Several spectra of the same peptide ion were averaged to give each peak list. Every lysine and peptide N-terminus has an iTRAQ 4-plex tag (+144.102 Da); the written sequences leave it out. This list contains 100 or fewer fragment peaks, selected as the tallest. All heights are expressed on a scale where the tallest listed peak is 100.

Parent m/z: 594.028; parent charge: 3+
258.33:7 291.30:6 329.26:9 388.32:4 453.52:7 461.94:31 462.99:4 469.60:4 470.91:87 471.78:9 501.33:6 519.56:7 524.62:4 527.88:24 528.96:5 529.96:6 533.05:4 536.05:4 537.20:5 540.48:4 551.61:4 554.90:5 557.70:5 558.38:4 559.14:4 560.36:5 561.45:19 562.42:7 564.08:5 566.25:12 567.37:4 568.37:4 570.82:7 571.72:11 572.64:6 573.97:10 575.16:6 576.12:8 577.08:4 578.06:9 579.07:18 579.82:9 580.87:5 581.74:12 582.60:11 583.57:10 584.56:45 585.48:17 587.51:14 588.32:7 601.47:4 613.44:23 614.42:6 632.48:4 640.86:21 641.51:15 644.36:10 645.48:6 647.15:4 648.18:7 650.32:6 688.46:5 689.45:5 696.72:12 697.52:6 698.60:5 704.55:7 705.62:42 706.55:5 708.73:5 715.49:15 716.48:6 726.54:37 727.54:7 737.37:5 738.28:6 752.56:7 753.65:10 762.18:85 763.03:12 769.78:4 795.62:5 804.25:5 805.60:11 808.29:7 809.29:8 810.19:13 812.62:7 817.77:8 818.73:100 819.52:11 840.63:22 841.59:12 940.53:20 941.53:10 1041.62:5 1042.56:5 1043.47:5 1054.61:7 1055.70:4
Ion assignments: {"y3": 329.26, "y4": 601.47, "y5": 715.49, "y7": 940.53, "y7^2": 470.91, "y8": 1054.61, "y8^2": 527.88, "y9^2": 584.56, "y10^2": 640.86, "y11^2": 705.62, "y12^2": 762.18, "b1": 258.33, "b4": 613.44, "b6": 840.63, "b5 or b10^2": 726.54, "b4 13C": 614.42, "y5 13C": 716.48, "b6 13C": 841.59, "y7 13C": 941.53, "y8 13C": 1055.70}
Possible identities:
1. LIEILNPQNKPGR 99%
Modifications: only the fixed ones; Calculated monoisotopic mass: 1779.0610 Da; Taxon: Arabidopsis thaliana

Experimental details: The sample was obtained from Arabidopsis thaliana. The technique used to fragment the peptides was CID. Fragments were measured at unit resolution, so match them within 0.5 m/z.